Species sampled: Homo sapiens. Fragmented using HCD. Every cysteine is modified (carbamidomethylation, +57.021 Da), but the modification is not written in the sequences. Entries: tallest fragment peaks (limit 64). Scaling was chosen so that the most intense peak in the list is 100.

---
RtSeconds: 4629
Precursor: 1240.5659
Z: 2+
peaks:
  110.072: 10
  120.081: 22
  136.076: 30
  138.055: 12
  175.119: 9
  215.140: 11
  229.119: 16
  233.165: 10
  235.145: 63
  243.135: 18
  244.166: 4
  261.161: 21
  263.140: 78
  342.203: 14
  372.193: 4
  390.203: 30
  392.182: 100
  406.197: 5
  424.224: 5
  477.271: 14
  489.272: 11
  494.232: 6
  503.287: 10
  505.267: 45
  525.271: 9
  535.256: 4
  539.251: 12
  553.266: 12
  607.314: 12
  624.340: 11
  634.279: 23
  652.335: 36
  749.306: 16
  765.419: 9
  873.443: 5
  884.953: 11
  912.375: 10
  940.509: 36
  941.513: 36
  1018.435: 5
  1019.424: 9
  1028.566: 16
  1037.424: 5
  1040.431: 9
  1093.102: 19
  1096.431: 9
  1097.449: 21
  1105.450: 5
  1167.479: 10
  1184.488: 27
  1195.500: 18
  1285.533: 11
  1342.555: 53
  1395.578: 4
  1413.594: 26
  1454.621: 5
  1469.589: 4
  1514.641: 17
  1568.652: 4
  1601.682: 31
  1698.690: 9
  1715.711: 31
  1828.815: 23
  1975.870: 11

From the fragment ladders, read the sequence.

Precursor neutral mass is 2479.117 Da (m/z 1240.5659, charge state 2+).

From the C-terminus, the y series, with water plus one proton (19.018) as its origin:
y(n) 634.279: +615.261 = an unresolved gap
y(n) 749.306: +115.027 = D
y(n) 912.375: +163.069 = Y
y(n) 1040.431: +128.056 = perhaps Q, or A + G (order unknown)
y(n) 1097.449: +57.018 = G
y(n) 1184.488: +87.039 = S
y(n) 1285.533: +101.045 = T
y(n) 1342.555: +57.022 = G
y(n) 1413.594: +71.039 = A
y(n) 1514.641: +101.047 = T
y(n) 1601.682: +87.041 = S
y(n) 1715.711: +114.029 = N
y(n) 1828.815: +113.104 = L/I
y(n) 1975.870: +147.055 = F
From the last y ion to the intact peptide (MH+): 504.25 = an unresolved gap

Here is the b series, read from the N-terminus and starting from a proton (1.007):
b2 263.140: +262.133 = perhaps V + Y (order unknown)
b3 392.182: +129.042 = E
b4 505.267: +113.085 = L/I
b5 652.335: +147.068 = F
b6 765.419: +113.084 = L/I

What the steps support is [262.133]ELFLNSTAGTSG[128.056]YD[615.261]; they leave the rest open. L stands for leucine or isoleucine, which have the same mass.

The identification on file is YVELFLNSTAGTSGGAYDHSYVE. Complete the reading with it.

- YV: calculated 262.132, observed 262.133
- GA: calculated 128.059, observed 128.056
- HSYVE: calculated 615.265, observed 615.261
Its calculated mass is 2479.118 Da, and the precursor gives 2479.117.

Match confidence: 0.99
Identified fragments: 110.072 is immonium H, 120.081 is immonium F, 136.076 is immonium Y, 215.140 is internal EL-CO, 229.119 is y2-H2O+, 233.165 is internal LF-CO, 235.145 is a2+, 243.135 is internal EL, 261.161 is internal LF, 263.140 is b2+, 342.203 is internal VEL, 372.193 is internal ELF-H2O, 390.203 is internal ELF, 392.182 is b3+, 477.271 is a4+, 489.272 is internal VELF, 503.287 is internal ELFL, 505.267 is b4+, 624.340 is a5+, 634.279 is y5+, 652.335 is b5+, 749.306 is y6+, 765.419 is b6+, 912.375 is y7+, 1040.431 is y9+, 1097.449 is y10+, 1184.488 is y11+, 1285.533 is y12+, 1342.555 is y13+, 1395.578 is y14-H2O+, 1413.594 is y14+, 1514.641 is y15+, 1601.682 is y16+, 1698.690 is y17-NH3+, 1715.711 is y17+, 1828.815 is y18+, 1975.870 is y19+